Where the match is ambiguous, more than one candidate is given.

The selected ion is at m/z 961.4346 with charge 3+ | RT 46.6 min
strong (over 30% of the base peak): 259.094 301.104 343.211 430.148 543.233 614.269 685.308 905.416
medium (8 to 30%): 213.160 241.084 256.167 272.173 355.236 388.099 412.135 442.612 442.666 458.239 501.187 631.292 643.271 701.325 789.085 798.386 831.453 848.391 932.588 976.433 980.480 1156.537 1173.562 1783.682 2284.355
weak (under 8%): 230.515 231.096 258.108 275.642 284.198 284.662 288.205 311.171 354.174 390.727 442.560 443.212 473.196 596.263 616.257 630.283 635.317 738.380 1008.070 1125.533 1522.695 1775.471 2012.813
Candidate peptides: {"MDDDIAALVVDNGSGMC[Propionamide]KAGFAGDDAPR": "90%"}
Mods: propionamide on C17; Mass error: +4.8 ppm; Matched intensity: 16%; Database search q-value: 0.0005; Protein: Actin, cytoplasmic 1 (ACTB, P60709); Neutral mass: 2881.282 Da
Assignments: 272.173: y2; 343.211: y3; 458.239: y4; 630.283: y6; 631.292: y12-NH3²⁺; 701.325: y7; 848.391: y8; 905.416: y9

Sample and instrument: The sample originates from Homo sapiens. Experimental condition: material: primary hepatic stellate cells; treatment: recombinant His-tagged TSG-6; time: 2 h; extract: anti-His tag co-immunoprecipitation. The digestion used trypsin. The instrument in this experiment was Orbitrap Fusion; ions were fragmented by HCD.